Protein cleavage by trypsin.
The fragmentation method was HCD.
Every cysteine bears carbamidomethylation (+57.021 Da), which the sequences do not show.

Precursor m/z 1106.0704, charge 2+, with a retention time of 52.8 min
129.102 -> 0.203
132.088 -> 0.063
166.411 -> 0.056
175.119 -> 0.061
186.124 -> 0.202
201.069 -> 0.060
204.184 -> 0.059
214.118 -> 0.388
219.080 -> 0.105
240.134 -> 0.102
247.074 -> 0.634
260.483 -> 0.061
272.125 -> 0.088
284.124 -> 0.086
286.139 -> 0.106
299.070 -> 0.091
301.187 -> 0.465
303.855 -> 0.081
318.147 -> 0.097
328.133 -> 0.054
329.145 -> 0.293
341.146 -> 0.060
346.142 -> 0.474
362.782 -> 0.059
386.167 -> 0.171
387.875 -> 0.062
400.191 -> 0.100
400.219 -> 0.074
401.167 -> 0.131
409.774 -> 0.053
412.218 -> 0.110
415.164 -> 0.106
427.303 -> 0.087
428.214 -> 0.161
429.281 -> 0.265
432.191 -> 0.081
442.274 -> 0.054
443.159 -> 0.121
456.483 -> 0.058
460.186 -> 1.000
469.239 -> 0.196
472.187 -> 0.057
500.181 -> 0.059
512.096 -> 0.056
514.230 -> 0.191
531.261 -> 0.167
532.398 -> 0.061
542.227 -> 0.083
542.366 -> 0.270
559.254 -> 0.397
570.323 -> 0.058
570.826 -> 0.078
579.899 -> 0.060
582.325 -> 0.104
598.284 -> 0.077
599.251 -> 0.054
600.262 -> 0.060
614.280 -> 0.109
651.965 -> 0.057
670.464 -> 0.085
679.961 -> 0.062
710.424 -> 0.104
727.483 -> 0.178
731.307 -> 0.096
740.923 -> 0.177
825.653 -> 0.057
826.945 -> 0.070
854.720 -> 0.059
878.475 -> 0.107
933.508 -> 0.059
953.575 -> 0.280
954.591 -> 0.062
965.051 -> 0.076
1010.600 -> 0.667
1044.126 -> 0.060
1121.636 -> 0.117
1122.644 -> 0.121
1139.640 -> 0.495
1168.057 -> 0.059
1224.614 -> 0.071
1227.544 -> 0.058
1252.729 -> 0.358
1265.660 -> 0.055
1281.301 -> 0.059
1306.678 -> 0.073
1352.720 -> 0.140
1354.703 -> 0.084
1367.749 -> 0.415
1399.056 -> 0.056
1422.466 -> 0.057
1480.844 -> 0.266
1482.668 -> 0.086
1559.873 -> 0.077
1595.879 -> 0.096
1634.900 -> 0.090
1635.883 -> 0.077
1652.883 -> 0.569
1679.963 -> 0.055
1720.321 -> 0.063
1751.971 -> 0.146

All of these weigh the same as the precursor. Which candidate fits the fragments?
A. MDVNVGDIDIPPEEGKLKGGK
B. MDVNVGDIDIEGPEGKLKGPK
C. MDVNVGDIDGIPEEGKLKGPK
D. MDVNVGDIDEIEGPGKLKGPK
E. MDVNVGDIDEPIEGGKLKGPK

B fits best.

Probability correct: 0.99
Annotation: 129.102 y1-H2O, 186.124 GK internal, 214.118 VN internal, 219.080 a2, 247.074 b2, 272.125 VGD internal, 284.124 EGP internal, 286.139 GDI internal, 301.187 y3, 318.147 a3, 328.133 b3-H2O, 329.145 DVN internal, 341.146 GPEG internal, 346.142 b3, 386.167 NVGD internal, 401.167 GDID internal, 412.218 PEGK internal, 427.303 GKLK internal, 428.214 DVNV internal, 429.281 y4, 432.191 a4, 443.159 b4-NH3, 460.186 b4, 531.261 a5, 542.227 b5-NH3, 542.366 y5, 559.254 b5, 570.323 y11^2+, 570.826 y11^2+ 13C, 599.251 b6-NH3, 670.464 y6, 727.483 y7, 731.307 b7, 740.923 y14^2+, 826.945 y16^2+, 933.508 y18^2+, 953.575 y9, 1010.600 y10, 1121.636 y11-H2O, 1122.644 y11-H2O 13C, 1139.640 y11, 1252.729 y12, 1367.749 y13, 1480.844 y14, 1595.879 y15, 1652.883 y16, 1751.971 y17